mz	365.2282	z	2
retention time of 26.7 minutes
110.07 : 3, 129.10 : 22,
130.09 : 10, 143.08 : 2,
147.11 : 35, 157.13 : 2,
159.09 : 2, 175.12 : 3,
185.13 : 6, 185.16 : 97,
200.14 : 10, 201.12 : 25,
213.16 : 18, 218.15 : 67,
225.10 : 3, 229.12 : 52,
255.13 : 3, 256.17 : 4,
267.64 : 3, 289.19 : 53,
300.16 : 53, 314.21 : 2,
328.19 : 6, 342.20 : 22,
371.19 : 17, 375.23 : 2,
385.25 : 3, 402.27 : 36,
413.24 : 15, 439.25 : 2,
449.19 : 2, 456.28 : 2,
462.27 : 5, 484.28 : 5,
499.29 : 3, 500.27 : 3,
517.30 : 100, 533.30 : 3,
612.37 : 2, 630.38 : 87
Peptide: VLDLAAK (confidence 99%)
Formula: C33H60N8O10
Theoretical neutral mass: 728.4432 Da
Error: -1.9 ppm
Cleavages seen: 6 of 6
Measured neutral mass: 728.442 Da
Cleavage: one end was not made by the enzyme
Order not fixed by the main ion series: none
Annotated peaks:
147.11,y(1)
218.15,y(2)
289.19,y(3)
402.27,y(4)
517.30,y(5)
630.38,y(6)
213.16,b(2)
328.19,b(3)
129.10,y(1)-H2O
130.09,y(1)-NH3
200.14,y(2)-H2O
201.12,y(2)-NH3
385.25,y(4)-NH3
499.29,y(5)-H2O
500.27,y(5)-NH3
612.37,y(6)-H2O
185.16,a(2)
143.08,internal AA
157.13,internal LA-CO
185.13,internal LA
229.12,internal LD
256.17,internal LAA
300.16,internal DLA
342.20,internal LDL
371.19,internal DLAA
413.24,internal LDLA

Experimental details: The sample was prepared from Homo sapiens. Protease: trypsin. Spectra were recorded on LTQ Orbitrap Elite using HCD fragmentation.